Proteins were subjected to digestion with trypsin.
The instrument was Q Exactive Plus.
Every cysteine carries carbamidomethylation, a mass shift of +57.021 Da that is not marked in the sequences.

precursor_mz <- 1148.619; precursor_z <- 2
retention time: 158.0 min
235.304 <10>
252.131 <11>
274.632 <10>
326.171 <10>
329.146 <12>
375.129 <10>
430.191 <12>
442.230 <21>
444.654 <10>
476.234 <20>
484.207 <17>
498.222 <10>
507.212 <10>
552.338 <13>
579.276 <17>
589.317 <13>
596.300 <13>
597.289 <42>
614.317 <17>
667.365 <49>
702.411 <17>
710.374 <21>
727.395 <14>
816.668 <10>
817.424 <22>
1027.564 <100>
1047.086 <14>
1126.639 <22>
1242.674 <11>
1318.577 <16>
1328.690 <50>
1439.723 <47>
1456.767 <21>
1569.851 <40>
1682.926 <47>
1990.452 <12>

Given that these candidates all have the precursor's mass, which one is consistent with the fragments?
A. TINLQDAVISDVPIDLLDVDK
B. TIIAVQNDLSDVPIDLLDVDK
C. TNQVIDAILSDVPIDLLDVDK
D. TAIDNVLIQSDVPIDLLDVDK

Which one? D, TAIDNVLIQSDVPIDLLDVDK.

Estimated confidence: confident
Identified fragments:
- 326.17: internal PID
- 329.15: internal DNV
- 430.19: internal QSDV
- 442.23: internal IDNV
- 476.23: y4
- 498.22: b5-NH3
- 552.34: internal PIDLL
- 589.32: y5
- 596.30: b6-H2O
- 597.29: b6-NH3
- 614.32: b6
- 667.37: internal PIDLLD
- 702.41: y6
- 710.37: b7-NH3
- 727.40: b7
- 817.42: y7
- 1027.56: y9
- 1126.64: y10
- 1328.69: y12
- 1439.72: y13-NH3
- 1456.77: y13
- 1569.85: y14
- 1682.93: y15